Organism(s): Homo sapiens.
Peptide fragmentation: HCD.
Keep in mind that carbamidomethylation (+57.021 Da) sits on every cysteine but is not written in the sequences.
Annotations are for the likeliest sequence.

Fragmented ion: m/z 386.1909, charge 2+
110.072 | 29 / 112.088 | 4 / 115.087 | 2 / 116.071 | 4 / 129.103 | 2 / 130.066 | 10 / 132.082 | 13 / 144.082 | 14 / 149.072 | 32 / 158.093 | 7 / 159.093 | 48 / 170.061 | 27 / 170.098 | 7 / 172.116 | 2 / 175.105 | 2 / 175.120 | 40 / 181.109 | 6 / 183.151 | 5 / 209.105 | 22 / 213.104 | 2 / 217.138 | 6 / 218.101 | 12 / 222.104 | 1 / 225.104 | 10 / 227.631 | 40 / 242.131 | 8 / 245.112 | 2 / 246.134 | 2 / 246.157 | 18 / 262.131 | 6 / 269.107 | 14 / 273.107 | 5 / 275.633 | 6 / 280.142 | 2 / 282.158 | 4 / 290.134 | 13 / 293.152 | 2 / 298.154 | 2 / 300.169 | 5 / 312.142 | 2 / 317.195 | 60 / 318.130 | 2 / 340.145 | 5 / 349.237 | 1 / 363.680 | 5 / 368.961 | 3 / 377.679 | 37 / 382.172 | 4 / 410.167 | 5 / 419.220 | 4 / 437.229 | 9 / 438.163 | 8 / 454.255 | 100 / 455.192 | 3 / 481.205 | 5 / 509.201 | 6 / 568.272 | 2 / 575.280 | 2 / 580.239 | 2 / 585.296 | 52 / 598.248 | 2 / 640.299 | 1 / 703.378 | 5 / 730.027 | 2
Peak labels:
mz,ion
110.072,Imm-H
112.088,Imm-R-NH3
158.093,y1-NH3
159.093,Imm-W
175.120,y1
181.109,internal HA-CO
209.105,internal HA
227.631,y4^2
246.157,y2
269.107,internal MH
280.142,internal HAA
290.134,a2
293.152,y5^2
300.169,y3-NH3
317.195,y3
318.130,b2
340.145,internal MHA
377.679,parent-NH3^2
437.229,y4-NH3
454.255,y4
455.192,b3
568.272,y5-NH3
585.296,y5
Top candidate: WMHAAR
P(correct): 98%
Modifications: none | Formula: C34H50N12O7S | Intensity explained: 68% | Observed mass: 770.367 Da